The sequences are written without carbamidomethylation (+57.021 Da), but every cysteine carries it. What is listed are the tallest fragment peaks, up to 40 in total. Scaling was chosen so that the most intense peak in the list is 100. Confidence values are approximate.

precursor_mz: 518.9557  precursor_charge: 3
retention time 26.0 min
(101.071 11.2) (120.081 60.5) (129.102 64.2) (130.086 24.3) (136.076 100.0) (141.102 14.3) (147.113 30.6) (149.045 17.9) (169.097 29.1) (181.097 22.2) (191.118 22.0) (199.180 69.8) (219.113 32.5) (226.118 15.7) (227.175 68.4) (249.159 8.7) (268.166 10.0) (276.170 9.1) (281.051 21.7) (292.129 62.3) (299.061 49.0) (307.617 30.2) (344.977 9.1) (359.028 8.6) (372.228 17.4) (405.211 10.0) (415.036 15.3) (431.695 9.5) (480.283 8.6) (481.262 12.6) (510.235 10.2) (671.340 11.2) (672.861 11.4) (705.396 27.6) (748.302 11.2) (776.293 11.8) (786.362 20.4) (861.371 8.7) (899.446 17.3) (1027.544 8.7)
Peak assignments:
* 120.081 = imm F
* 129.102 = y1-H2O
* 130.086 = y1-NH3
* 147.113 = y1
* 226.118 = y2-H2O
* 481.262 = y13+++
* 671.340 = y6
* 672.861 = y12++
* 786.362 = y7
* 899.446 = y8
* 1027.544 = y9
Interpretation: IPAVFKIDALNEN[Ammonia-loss]K
Confidence: 30%
Could also be: IPAVFKIDALN[Ammonia-loss]ENK (prob. 10%)
The fragments leave the site open.

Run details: The specimen is from Homo sapiens. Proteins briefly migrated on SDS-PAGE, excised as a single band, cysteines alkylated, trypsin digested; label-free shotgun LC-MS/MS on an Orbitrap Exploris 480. Recorded for this sample: material: ancient tooth. Proteins were subjected to digestion with trypsin. Mass spectrometer used: Orbitrap Exploris 480.